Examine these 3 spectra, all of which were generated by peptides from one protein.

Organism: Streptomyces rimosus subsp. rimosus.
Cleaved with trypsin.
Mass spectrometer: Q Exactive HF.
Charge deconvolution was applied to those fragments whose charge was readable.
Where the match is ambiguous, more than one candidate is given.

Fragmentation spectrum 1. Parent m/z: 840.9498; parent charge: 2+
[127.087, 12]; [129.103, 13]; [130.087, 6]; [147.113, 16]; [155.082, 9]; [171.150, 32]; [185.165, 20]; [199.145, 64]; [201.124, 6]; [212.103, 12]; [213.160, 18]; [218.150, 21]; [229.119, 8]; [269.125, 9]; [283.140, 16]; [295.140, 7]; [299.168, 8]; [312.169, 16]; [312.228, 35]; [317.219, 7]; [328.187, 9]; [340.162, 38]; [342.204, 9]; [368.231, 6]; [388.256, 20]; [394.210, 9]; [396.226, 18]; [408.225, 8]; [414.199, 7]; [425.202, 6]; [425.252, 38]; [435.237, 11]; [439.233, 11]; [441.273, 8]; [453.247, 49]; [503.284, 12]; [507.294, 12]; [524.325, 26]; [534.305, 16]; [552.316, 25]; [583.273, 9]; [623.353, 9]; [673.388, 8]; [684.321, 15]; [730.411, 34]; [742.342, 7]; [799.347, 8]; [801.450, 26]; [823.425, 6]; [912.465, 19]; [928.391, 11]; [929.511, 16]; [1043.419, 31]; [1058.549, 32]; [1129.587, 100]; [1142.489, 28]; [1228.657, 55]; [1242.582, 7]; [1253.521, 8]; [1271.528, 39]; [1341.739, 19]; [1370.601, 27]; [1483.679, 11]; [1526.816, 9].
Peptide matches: {"GPGGALVAEQAGGLDAVAK": "high"}
Annotated peaks:
147.11,y(1)
218.15,y(2)
317.22,y(3)
388.26,y(4)
503.28,y(5)
673.39,y(7)
730.41,y(8)
801.45,y(9)
929.51,y(10)
1058.55,y(11)
1129.59,y(12)
1228.66,y(13)
1341.74,y(14)
1526.82,y(17)
155.08,b(2)
212.10,b(3)
269.13,b(4)
340.16,b(5)
453.25,b(6)
552.32,b(7)
623.35,b(8)
129.10,y(1)-18
130.09,y(1)-17
201.12,y(2)-17
435.24,b(6)-18
534.31,b(7)-18
127.09,a(2)
312.17,a(5)
425.25,a(6)
185.17,LV-28 internal
213.16,LV internal
229.12,LD internal
283.14,PGGA internal
396.23,PGGAL internal

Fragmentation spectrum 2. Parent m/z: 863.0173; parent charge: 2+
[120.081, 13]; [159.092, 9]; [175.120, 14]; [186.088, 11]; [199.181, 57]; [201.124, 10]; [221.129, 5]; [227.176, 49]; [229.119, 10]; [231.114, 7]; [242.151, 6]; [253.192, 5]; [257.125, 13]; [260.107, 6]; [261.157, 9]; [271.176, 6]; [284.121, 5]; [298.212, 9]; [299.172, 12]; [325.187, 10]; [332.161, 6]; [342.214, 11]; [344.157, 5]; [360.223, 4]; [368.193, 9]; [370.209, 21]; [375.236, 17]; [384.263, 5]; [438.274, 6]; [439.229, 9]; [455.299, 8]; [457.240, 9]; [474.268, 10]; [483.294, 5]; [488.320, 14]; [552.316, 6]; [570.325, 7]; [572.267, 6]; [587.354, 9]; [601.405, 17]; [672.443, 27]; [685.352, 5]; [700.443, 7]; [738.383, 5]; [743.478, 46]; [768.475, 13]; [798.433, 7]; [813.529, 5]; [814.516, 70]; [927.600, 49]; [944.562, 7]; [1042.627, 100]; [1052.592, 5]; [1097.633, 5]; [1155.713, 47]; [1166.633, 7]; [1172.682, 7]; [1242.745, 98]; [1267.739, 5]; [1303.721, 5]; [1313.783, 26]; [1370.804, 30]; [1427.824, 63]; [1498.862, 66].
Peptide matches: {"LLAGGASLDLAAALLSLR": "high"}
Annotated peaks:
175.12,y(1)
375.24,y(3)
488.32,y(4)
601.41,y(5)
672.44,y(6)
743.48,y(7)
814.52,y(8)
927.60,y(9)
1042.63,y(10)
1155.71,y(11)
1242.75,y(12)
1313.78,y(13)
1370.80,y(14)
1427.82,y(15)
1498.86,y(16)
227.18,b(2)
298.21,b(3)
483.29,b(6)
570.33,b(7)
798.43,b(9)
271.18,y(2)-17
455.30,y(9)-18^2
552.32,b(7)-18
199.18,a(2)
186.09,AGG internal
201.12,SL internal
229.12,LD internal
242.15,LAG internal
257.13,AGGA internal
299.17,LAGG internal

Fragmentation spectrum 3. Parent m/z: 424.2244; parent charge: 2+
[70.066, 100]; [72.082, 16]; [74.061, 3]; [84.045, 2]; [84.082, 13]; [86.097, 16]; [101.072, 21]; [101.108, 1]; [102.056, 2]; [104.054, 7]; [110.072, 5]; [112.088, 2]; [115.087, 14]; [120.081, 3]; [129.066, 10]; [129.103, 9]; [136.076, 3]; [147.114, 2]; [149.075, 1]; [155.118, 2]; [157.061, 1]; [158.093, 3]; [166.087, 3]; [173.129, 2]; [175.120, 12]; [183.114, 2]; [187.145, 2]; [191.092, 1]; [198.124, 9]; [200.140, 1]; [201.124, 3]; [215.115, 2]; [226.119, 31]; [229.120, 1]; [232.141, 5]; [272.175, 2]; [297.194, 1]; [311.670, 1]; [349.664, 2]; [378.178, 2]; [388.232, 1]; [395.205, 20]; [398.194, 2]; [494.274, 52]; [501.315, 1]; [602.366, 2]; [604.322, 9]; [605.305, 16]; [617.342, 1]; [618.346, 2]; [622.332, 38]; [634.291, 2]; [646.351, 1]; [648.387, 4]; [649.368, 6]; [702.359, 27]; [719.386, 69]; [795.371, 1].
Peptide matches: {"GAPQVYGR": "high"}
Annotated peaks:
175.12,y(1)
232.14,y(2)
395.21,y(3)
494.27,y(4)
622.33,y(5)
311.67,y(5)^2
719.39,y(6)
129.07,b(2)
226.12,b(3)
158.09,y(1)-17
215.12,y(2)-17
378.18,y(3)-17
605.31,y(5)-17
702.36,y(6)-17
101.07,a(2)
198.12,a(3)
70.07,P immonium
72.08,V immonium
84.05,Q-17 immonium
112.09,R-17 immonium
136.08,Y immonium

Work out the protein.
Actinorhodin polyketide putative beta-ketoacyl synthase 2 (SRIMR7_02400, A0ABY3YSM7).

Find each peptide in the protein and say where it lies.
GPGGALVAEQAGGLDAVAK (170-188), GAPQVYGR (264-271), LLAGGASLDLAAALLSLR (351-368).

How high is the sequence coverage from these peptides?
45 of 422 residues (11%).